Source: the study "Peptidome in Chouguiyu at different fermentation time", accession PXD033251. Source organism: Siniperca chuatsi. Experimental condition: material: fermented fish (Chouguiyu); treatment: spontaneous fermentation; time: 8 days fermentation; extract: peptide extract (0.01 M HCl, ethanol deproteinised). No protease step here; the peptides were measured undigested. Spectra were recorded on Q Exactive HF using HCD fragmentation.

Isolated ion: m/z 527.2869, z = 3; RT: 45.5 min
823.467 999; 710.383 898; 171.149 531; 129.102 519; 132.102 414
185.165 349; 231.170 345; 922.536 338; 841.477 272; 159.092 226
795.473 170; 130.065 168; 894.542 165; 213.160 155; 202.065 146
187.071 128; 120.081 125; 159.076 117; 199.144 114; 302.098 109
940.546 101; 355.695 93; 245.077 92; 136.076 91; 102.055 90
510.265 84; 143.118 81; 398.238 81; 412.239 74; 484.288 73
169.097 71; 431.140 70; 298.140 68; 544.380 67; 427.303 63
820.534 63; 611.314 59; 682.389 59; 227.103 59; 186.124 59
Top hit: VVDADEMYLKGKLV
Estimated confidence: probable
PTMs: none | Elemental formula: C71H118N16O22S | Mass error: +3.9 ppm | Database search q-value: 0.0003 | Measured neutral mass: 1578.839 Da | Order taken from the database: D3-M7, Y8-L9, K10-K12, L13-V14
Interpreted peaks: [(102.055, "imm(E)"), (136.076, "imm(Y)"), (171.149, "a2"), (199.144, "b2"), (213.160, "y2-18"), (231.170, "y2"), (544.380, "y5"), (820.534, "y7")]